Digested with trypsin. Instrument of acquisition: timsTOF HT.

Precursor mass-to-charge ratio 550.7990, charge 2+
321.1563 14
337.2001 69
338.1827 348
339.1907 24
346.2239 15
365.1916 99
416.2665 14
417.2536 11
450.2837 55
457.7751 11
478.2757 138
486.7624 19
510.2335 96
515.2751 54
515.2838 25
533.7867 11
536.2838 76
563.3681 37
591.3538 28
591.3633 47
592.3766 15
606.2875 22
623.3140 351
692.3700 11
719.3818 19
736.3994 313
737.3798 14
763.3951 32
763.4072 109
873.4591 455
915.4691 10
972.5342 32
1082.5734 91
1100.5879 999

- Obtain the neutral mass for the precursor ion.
  Taking the proton mass 1.00728 off the m/z and then multiplying by 2 gives 1099.583 Da.

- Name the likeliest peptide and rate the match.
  {"AGVHLLGDYR": 0.99}

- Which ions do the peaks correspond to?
  321.1563 y2-NH3, 337.2001 a4, 338.1827 y2, 365.1916 b4, 450.2837 a5, 478.2757 b5, 486.7624 y8^2+, 510.2335 y4, 515.2751 y9^2+, 563.3681 a6, 591.3633 b6, 606.2875 y5-NH3, 623.3140 y5, 719.3818 y6-NH3, 736.3994 y6, 763.4072 b8, 873.4591 y7, 972.5342 y8, 1100.5879 parent

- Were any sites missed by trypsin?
  No missed cleavages.

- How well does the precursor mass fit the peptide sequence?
  Theoretical m/z = 550.7960, thus error = +5.5 ppm.

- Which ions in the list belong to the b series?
  b4, b5, b6 and b8.

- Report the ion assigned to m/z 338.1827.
  The peak at m/z 338.1827 is assigned to y2, which represents the last 2 residues (YR), charge 1+.